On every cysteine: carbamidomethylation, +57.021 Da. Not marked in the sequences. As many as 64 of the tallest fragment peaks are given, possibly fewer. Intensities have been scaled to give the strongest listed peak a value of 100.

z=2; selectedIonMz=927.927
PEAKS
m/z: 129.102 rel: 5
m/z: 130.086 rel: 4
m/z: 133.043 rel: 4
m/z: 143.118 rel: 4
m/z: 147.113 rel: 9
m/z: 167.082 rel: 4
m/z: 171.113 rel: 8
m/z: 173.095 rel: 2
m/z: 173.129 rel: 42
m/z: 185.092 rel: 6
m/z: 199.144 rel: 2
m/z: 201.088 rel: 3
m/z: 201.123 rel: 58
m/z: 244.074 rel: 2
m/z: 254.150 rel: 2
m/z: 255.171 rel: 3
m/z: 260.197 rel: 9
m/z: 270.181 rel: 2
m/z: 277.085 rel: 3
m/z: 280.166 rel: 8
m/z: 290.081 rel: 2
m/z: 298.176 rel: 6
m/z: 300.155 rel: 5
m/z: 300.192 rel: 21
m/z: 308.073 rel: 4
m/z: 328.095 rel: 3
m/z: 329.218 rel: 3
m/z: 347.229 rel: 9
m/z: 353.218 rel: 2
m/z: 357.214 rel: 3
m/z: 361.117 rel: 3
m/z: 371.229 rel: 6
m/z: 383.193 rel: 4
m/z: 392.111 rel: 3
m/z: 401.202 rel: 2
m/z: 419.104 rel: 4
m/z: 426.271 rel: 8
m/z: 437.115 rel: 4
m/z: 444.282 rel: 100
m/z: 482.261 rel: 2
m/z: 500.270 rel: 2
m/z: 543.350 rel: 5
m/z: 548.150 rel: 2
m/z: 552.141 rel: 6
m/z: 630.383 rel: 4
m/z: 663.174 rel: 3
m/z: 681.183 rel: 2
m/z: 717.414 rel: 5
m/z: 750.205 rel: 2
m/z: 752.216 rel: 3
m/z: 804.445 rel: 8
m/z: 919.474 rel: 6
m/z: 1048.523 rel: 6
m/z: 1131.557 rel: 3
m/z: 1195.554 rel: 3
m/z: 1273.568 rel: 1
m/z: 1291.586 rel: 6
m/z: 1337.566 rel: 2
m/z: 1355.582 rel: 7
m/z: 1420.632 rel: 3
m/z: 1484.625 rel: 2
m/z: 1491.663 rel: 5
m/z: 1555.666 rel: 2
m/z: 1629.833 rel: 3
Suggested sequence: TVVAECM[+15.9949]EDSSSVPSIK
Chance of being right: 99%
Share of listed intensity explained: 92%
Cleavages seen: 15 of 16
Protein: Replication protein A subunit (SFRICE_006183, A0A2H1WY01)
Location: 267-283
Precursor neutral mass: 1853.839 Da
Cleavage: one end was not made by the enzyme
Order not fixed by the main ion series: T1-V2
Marked peaks:
y1-H2O 129.10
y1-NH3 130.09
C(cam) immonium 133.04
internal-VA-CO 143.12
y1 147.11
internal-PS-H2O 167.08
internal-VA 171.11
a2 173.13
internal-PS 185.09
internal-VV 199.14
internal-AE 201.09
b2 201.12
y2 260.20
internal-VVA 270.18
internal-M[+15.9949]E 277.09
internal-PSI-H2O 280.17
internal-EC 290.08
internal-PSI 298.18
internal-VAE 300.16
b3 300.19
internal-CM[+15.9949] 308.07
y3-H2O 329.22
y3 347.23
b4-H2O 353.22
internal-AEC 361.12
b4 371.23
internal-M[+15.9949]ED 392.11
internal-ECM[+15.9949]-H2O 419.10
y4-H2O 426.27
internal-ECM[+15.9949] 437.12
y4 444.28
b5-H2O 482.26
b5 500.27
y5 543.35
internal-CM[+15.9949]ED 552.14
y6 630.38
y7 717.41
y8 804.45
y9 919.47
y10 1048.52
y11-CH4SO 1131.56
y11 1195.55
y12-CH4SO 1291.59
y12-H2O 1337.57
y12 1355.58
y13-CH4SO 1420.63
y13 1484.63
y14-CH4SO 1491.66
y14 1555.67

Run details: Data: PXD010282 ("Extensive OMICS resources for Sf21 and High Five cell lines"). Species in the dataset: Spodoptera frugiperda and Trichoplusia ni. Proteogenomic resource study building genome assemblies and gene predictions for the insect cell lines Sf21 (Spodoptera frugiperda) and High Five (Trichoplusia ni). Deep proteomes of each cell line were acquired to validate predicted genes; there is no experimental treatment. Conditions of this sample: strain: Sf21; material: cells; extract: tryptic peptides, high pH reversed-phase prefractionated; method: MaxQuant Andromeda peak list, HCD FTMS. The proteins were cleaved with trypsin. Multiply charged fragments may be listed at their singly charged m/z, since the data were charge-deconvoluted.